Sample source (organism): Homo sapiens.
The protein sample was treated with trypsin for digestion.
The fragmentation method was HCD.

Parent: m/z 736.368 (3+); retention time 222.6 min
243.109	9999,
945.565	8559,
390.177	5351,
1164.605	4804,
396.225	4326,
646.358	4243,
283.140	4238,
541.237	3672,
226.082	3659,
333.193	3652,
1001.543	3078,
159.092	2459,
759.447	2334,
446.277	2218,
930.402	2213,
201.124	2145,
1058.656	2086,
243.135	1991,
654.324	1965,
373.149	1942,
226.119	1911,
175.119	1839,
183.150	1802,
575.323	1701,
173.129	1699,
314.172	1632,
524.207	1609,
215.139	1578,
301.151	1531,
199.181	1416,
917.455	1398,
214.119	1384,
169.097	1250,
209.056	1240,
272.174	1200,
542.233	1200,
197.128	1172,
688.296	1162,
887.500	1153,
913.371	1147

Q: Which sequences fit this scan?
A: NQFPAGSNNIYNQIAELWK (prob. 99%)

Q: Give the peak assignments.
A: 159.092 -> Imm-W; 169.097 -> internal PA; 215.139 -> internal EL-CO; 226.082 -> b2-NH3; 226.119 -> internal PAG; 243.109 -> b2; 243.135 -> internal EL; 314.172 -> internal IAE; 333.193 -> y2; 373.149 -> b3-NH3; 390.177 -> b3; 446.277 -> y3; 541.237 -> b5-NH3; 575.323 -> y4; 646.358 -> y5; 759.447 -> y6; 887.500 -> y7; 930.402 -> b9; 1001.543 -> y8; 1164.605 -> y9

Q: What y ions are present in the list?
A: y2, y3, y4, y5, y6, y7, y8 and y9.